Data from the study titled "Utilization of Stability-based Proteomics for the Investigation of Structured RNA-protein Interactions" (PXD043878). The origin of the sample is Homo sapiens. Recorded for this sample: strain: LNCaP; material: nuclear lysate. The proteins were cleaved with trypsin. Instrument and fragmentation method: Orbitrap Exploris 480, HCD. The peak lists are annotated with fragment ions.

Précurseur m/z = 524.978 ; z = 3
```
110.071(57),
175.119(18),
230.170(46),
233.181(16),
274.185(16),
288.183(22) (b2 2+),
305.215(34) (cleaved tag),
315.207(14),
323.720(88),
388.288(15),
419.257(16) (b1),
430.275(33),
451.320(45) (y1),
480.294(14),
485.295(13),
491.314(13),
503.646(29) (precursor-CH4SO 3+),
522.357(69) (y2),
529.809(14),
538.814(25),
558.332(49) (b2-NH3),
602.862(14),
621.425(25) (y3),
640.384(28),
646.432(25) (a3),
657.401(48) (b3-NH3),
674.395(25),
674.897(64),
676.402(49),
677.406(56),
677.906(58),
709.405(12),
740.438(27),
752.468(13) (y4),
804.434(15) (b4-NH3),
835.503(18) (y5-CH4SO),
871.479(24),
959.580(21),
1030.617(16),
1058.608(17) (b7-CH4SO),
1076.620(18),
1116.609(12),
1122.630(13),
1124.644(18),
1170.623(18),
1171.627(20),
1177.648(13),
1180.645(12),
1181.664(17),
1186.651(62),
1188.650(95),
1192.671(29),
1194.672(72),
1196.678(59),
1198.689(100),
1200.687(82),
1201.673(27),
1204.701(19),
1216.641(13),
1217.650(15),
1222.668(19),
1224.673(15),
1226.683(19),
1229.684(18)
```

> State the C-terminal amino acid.
Lysine, symbol K.

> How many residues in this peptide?
Length: 8 residues.

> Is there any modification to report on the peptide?
Yes, as follows: a TMTpro tag on the N-terminus, oxidation on M4 and a TMTpro tag on K8.

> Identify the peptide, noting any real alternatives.
[TMTpro]-NRVM[Oxidation]MVAK[TMTpro] (confident)

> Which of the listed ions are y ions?
y1, y2, y3 and y4.

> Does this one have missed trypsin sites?
Number missed: 1, directly after R2.